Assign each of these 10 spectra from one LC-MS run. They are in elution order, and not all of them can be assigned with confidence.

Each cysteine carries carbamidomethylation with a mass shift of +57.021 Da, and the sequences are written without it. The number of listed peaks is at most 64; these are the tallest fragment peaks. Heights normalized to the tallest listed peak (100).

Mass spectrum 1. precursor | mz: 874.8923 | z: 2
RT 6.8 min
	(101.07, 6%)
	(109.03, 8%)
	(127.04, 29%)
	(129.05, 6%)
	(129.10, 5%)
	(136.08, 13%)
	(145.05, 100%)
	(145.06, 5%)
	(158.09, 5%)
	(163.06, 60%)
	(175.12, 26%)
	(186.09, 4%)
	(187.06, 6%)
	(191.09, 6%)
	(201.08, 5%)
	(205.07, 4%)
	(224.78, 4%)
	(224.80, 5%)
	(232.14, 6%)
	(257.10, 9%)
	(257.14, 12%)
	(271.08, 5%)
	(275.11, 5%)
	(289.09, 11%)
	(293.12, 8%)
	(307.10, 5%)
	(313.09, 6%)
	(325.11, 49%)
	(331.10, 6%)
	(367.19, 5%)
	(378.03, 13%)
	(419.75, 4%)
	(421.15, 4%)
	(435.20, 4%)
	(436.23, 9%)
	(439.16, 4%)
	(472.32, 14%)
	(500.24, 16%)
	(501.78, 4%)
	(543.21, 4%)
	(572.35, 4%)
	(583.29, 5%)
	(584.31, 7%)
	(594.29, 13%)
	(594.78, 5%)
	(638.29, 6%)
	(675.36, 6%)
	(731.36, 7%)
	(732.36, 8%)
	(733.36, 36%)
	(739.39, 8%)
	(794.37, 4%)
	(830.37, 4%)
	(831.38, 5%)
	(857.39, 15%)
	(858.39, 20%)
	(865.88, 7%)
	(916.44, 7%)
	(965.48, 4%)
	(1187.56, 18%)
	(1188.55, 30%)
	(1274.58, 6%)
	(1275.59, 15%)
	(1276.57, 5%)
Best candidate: unidentified
Precursor neutral mass: 1747.770 Da

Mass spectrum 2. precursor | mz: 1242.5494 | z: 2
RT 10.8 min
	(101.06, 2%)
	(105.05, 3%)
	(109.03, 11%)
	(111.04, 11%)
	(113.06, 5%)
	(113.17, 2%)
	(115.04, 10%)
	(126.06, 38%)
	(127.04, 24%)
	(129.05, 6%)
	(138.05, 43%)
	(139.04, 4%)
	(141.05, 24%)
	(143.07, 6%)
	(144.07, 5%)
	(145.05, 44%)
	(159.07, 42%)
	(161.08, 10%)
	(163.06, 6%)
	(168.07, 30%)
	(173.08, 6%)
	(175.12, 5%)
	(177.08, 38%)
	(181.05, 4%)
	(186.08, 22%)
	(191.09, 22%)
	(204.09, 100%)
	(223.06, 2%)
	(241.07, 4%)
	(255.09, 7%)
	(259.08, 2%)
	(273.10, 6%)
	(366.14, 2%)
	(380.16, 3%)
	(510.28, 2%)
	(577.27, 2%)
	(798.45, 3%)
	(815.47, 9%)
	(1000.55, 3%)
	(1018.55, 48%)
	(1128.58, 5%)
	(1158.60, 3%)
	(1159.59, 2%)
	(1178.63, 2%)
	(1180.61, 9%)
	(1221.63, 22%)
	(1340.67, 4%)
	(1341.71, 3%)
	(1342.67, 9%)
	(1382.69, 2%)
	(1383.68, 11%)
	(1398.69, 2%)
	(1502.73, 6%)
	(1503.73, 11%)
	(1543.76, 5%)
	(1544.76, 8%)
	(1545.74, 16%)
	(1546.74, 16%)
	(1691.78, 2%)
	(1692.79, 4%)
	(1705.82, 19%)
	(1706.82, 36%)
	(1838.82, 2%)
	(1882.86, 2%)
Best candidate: not identified
Precursor neutral mass: 2483.084 Da

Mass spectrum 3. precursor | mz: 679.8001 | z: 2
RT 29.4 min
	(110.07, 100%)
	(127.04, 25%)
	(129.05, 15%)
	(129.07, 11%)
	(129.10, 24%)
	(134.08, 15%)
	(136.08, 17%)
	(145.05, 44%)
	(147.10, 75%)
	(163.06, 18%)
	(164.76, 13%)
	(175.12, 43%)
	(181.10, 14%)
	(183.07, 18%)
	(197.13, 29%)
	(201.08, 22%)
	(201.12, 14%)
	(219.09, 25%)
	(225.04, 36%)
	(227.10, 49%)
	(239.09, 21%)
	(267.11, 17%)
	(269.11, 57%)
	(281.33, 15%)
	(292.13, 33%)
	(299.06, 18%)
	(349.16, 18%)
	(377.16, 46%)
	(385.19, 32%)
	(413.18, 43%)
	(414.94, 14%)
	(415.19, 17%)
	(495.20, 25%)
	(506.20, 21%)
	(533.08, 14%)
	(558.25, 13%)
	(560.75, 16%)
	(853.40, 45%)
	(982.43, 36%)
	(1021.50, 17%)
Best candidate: [-17.0265]-QQHEGGSCIFGR
Assignment confidence: 0.55
Precursor neutral mass: 1357.586 Da
Ion assignments:
	(110.07, 100%) (imm(H))
	(127.04, 25%) (n/a)
	(129.05, 15%) (n/a)
	(129.07, 11%) (n/a)
	(129.10, 24%) (n/a)
	(134.08, 15%) (n/a)
	(136.08, 17%) (n/a)
	(145.05, 44%) (n/a)
	(147.10, 75%) (n/a)
	(163.06, 18%) (n/a)
	(164.76, 13%) (n/a)
	(175.12, 43%) (y1)
	(181.10, 14%) (n/a)
	(183.07, 18%) (n/a)
	(197.13, 29%) (n/a)
	(201.08, 22%) (n/a)
	(201.12, 14%) (n/a)
	(219.09, 25%) (n/a)
	(225.04, 36%) (n/a)
	(227.10, 49%) (n/a)
	(239.09, 21%) (n/a)
	(267.11, 17%) (n/a)
	(269.11, 57%) (n/a)
	(281.33, 15%) (n/a)
	(292.13, 33%) (n/a)
	(299.06, 18%) (n/a)
	(349.16, 18%) (a3)
	(377.16, 46%) (b3)
	(385.19, 32%) (n/a)
	(413.18, 43%) (n/a)
	(414.94, 14%) (n/a)
	(415.19, 17%) (n/a)
	(495.20, 25%) (n/a)
	(506.20, 21%) (b4)
	(533.08, 14%) (n/a)
	(558.25, 13%) (n/a)
	(560.75, 16%) (n/a)
	(853.40, 45%) (y8)
	(982.43, 36%) (y9)
	(1021.50, 17%) (n/a)

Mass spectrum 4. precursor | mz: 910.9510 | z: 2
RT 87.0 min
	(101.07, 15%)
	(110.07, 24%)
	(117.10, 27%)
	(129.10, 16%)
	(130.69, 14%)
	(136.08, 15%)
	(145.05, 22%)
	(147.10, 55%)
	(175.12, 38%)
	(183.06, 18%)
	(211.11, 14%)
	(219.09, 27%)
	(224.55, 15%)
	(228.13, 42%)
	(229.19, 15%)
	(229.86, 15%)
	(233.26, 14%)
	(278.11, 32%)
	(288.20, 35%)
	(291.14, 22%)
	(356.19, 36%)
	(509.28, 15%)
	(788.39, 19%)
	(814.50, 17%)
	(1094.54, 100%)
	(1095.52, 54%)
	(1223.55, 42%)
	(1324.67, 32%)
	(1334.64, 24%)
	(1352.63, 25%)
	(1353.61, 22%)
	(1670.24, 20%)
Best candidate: VQQLEEPWEEGALHR
Assignment confidence: 0.85
Modified residues: none; Bond coverage: 5 of 14; Organism: Chlamydomonas reinhardtii; Precursor neutral mass: 1819.887 Da
Ion assignments:
	(101.07, 15%) (imm(Q))
	(110.07, 24%) (imm(H))
	(117.10, 27%) (n/a)
	(129.10, 16%) (n/a)
	(130.69, 14%) (n/a)
	(136.08, 15%) (n/a)
	(145.05, 22%) (n/a)
	(147.10, 55%) (n/a)
	(175.12, 38%) (y1)
	(183.06, 18%) (n/a)
	(211.11, 14%) (b2-NH3)
	(219.09, 27%) (n/a)
	(224.55, 15%) (n/a)
	(228.13, 42%) (b2)
	(229.19, 15%) (n/a)
	(229.86, 15%) (n/a)
	(233.26, 14%) (n/a)
	(278.11, 32%) (n/a)
	(288.20, 35%) (n/a)
	(291.14, 22%) (n/a)
	(356.19, 36%) (b3)
	(509.28, 15%) (n/a)
	(788.39, 19%) (y13-H2O(2+))
	(814.50, 17%) (n/a)
	(1094.54, 100%) (y9)
	(1095.52, 54%) (n/a)
	(1223.55, 42%) (n/a)
	(1324.67, 32%) (n/a)
	(1334.64, 24%) (n/a)
	(1352.63, 25%) (y11)
	(1353.61, 22%) (n/a)
	(1670.24, 20%) (n/a)

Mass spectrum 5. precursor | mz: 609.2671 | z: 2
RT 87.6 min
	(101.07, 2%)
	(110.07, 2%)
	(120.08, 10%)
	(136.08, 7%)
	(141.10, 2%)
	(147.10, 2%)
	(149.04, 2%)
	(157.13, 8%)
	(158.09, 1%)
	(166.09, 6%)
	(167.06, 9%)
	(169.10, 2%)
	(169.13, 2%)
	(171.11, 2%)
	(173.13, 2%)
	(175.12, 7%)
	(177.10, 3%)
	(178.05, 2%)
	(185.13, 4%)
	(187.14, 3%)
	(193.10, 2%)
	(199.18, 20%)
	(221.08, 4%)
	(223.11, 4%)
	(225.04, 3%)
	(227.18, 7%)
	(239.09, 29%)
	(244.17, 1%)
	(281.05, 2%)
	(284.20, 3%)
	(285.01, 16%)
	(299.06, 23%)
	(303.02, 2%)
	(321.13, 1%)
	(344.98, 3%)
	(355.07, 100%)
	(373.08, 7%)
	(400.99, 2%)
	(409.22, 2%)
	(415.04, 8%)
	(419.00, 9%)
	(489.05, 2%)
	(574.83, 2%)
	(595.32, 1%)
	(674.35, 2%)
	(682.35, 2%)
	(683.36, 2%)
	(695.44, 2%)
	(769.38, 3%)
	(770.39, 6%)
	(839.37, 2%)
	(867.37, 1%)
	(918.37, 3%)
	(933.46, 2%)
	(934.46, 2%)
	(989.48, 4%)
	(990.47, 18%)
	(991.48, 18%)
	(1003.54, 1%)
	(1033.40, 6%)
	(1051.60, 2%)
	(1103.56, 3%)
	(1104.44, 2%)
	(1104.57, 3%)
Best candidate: unassigned
Precursor neutral mass: 1216.520 Da
Several fragments fit a peptide of similar m/z: ILGYSSSVSFR/2 at m/z 608.32, with y1 175.12, b2 227.18, b3 284.20, y3 409.22, y5 595.32, y6 682.35, y7 769.38

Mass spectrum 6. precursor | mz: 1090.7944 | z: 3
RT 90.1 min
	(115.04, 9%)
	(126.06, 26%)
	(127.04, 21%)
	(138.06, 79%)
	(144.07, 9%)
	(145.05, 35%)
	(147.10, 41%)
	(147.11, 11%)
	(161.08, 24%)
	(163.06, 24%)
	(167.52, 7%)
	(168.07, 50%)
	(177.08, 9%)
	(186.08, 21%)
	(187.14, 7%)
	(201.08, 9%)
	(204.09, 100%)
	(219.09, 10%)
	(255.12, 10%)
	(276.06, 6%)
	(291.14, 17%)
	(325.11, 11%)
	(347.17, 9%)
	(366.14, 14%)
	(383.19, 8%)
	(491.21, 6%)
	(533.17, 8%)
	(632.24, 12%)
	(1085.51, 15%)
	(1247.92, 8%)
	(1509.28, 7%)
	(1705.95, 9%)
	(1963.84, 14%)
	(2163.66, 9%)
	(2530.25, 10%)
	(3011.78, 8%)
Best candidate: unassigned
Precursor neutral mass: 3269.361 Da

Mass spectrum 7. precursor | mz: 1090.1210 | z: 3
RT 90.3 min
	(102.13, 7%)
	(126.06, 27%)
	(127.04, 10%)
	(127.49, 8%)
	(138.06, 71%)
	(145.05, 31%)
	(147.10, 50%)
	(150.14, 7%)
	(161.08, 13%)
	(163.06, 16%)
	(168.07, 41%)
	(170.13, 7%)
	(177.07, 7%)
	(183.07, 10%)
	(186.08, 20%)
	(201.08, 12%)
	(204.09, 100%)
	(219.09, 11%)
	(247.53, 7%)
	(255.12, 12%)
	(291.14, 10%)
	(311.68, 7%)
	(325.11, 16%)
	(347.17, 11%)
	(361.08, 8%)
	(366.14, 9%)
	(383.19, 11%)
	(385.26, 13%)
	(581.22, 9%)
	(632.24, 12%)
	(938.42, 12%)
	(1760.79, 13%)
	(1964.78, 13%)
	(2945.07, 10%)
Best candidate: no peptide assigned
Precursor neutral mass: 3267.341 Da

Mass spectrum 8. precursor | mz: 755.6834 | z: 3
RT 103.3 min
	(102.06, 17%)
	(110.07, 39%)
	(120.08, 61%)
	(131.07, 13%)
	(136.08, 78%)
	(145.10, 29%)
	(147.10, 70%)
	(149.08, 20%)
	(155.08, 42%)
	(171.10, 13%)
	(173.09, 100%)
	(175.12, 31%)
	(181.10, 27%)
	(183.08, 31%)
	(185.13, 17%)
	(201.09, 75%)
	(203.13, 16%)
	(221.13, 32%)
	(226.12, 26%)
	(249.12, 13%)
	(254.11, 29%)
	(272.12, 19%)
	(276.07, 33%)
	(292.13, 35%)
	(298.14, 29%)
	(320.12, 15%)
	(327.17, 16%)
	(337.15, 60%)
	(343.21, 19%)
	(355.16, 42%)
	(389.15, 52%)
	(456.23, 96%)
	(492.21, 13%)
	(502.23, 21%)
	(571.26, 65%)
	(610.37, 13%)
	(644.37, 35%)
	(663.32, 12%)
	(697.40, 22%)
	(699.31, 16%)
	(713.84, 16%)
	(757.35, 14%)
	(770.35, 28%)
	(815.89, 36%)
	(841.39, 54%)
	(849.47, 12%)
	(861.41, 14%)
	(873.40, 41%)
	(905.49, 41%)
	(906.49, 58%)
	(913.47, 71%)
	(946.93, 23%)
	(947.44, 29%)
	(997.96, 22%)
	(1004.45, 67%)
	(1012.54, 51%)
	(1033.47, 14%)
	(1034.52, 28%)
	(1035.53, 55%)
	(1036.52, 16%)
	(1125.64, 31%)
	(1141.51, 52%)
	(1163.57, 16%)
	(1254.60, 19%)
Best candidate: none found
Precursor neutral mass: 2264.028 Da

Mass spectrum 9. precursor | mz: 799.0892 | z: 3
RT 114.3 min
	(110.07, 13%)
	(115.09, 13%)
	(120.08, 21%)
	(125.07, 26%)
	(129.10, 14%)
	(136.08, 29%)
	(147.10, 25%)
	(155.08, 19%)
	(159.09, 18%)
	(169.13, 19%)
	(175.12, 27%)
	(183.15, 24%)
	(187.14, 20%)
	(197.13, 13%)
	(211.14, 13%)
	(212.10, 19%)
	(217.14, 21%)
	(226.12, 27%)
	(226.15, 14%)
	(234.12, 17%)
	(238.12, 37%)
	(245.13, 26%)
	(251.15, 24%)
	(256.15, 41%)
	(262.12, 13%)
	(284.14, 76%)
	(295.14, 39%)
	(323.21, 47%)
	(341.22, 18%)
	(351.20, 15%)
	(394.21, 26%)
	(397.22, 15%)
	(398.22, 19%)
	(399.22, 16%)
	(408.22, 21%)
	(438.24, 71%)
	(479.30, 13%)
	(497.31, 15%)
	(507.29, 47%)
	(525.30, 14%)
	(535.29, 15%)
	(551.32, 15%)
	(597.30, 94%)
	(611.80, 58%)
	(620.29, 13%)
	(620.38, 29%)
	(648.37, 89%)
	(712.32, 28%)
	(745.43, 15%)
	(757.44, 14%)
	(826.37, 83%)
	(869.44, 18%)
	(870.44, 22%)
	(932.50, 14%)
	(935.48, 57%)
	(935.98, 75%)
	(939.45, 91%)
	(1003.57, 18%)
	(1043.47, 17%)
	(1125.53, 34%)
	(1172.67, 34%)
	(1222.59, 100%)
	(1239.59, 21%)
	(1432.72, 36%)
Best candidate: no confident match
Precursor neutral mass: 2394.246 Da
Several fragments fit a peptide of similar m/z: VGPGTIPPKDPLPWLNDGTTYR/3 at m/z 798.75, with y1 175.12, b6 525.30, y5 597.30, y6 712.32, y7 826.37, y8 939.45, y9 1125.53, b12 1172.67, y10 1222.59, y12 1432.72

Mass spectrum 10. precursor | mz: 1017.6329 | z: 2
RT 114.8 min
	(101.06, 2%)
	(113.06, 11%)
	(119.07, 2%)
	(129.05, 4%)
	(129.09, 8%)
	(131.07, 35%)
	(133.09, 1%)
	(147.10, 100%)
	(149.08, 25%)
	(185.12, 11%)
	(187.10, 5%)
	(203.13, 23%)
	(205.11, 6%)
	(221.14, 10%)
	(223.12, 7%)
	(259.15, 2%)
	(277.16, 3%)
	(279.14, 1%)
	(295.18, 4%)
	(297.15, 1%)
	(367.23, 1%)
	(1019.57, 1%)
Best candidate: unidentified
Precursor neutral mass: 2033.251 Da

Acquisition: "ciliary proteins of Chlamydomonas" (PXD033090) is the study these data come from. Sample source (organism): Chlamydomonas reinhardtii. The study asks how different transition zone proteins control the protein composition of cilia in Chlamydomonas reinhardtii. Cilia were isolated from wild type and three transition zone mutants (tctn1, cep290, nphp4) and profiled by label-free proteomics. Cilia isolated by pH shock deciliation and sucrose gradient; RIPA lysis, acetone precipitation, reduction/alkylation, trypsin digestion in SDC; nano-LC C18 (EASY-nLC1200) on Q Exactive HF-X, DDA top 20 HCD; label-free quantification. Sample details: strain: 21gr (CC-1690, mt+); genotype: wild type; material: cilia. Protease for the digest: trypsin. Tandem mass spectra were obtained by HCD.